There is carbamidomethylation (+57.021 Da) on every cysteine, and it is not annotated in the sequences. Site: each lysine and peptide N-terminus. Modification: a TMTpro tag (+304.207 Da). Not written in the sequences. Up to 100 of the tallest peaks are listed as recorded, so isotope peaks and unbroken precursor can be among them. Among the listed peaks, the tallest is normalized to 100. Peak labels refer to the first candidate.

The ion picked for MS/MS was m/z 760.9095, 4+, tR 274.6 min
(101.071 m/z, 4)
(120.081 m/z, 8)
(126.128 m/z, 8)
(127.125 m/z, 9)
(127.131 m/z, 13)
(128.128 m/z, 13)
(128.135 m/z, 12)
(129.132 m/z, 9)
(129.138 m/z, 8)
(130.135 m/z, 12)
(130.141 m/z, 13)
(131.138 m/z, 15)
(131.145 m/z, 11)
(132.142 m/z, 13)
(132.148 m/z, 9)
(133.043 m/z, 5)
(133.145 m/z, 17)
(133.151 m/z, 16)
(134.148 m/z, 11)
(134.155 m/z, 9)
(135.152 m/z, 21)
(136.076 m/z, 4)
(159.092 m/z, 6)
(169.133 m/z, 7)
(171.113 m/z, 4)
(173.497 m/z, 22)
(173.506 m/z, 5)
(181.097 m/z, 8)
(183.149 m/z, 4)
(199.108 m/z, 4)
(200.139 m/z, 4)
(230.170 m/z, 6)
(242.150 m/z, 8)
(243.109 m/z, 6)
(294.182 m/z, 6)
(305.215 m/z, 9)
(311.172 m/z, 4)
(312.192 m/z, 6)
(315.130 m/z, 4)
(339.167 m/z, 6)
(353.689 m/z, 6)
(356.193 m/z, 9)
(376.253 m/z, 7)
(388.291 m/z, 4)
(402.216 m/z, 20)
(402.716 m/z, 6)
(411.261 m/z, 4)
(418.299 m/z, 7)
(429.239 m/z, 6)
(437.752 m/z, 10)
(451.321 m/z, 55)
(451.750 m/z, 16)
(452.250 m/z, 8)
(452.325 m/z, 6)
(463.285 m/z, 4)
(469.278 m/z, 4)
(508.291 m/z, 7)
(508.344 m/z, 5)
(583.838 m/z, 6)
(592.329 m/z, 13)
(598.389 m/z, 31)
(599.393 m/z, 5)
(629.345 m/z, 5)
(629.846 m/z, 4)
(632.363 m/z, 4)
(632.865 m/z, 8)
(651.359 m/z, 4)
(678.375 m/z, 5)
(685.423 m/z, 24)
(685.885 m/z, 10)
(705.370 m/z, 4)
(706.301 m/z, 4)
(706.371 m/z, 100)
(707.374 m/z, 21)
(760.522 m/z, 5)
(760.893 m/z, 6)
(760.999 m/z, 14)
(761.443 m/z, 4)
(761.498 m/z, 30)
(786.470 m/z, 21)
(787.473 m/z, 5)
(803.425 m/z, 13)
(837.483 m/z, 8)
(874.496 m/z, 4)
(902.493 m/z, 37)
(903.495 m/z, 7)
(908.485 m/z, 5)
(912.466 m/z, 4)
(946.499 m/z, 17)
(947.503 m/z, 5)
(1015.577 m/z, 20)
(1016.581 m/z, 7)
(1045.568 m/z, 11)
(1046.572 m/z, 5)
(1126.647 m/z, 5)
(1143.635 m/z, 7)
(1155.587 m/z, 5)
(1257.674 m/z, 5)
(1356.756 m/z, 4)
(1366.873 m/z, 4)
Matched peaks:
706.371  b_4
451.321  y_1
902.493  b_6
598.389  y_2
685.423  y_3
135.152  reporter
707.374  b_4 iso1
786.470  y_4
1015.577  b_7
946.499  y_5
133.145  reporter
133.151  reporter
131.138  reporter
128.128  reporter
803.425  b_5
130.141  reporter
592.329  b_3
127.131  reporter
132.142  reporter
128.135  reporter
130.135  reporter
1045.568  y_6
131.145  reporter
134.148  reporter
356.193  internal-LQN
129.132  reporter
127.125  reporter
305.215  whole tag
134.155  reporter
132.148  reporter
126.128  reporter
129.138  reporter
120.081  immonium F
242.150  internal-LQ
181.097  internal-PT-H2O
1016.581  b_7 iso1
903.495  b_6 iso1
1143.635  b_8
376.253  b_1
312.192  internal-PTI
452.325  y_1 iso1
294.182  internal-PTI-H2O
243.109  internal-QN
947.503  y_5 iso1
678.375  a_4
599.393  y_2 iso1
1046.572  y_6 iso1
1257.674  b_9
787.473  y_4 iso1
133.043  immonium C(cam)
1356.756  y_9
874.496  a_6
101.071  immonium Q
315.130  internal-QAD
463.285  b_2
199.108  internal-PT
411.261  internal-PTIV
469.278  internal-LQNI
311.172  internal-NPV
171.113  internal-PT-CO
Interpretation: ASENPVLQNIQADPTIVCTSFK, 99%
PTMs: only the fixed ones
Molecular formula: C121[13C]14H220N30[15N]4O42S
Calculated mass: 3039.6196 Da
Intensity explained: 72%
Source protein: Peptidylprolyl isomerase domain and WD repeat-containing protein 1 (Ppwd1, Q8CEC6)
Protein positions: 423-444
Taxon: Mus musculus
Order not fixed by the main ion series: I10-D13, P14-I16

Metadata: Taxonomy: Mus musculus. The proteins underwent trypsin digestion. Setup: Orbitrap Fusion, HCD.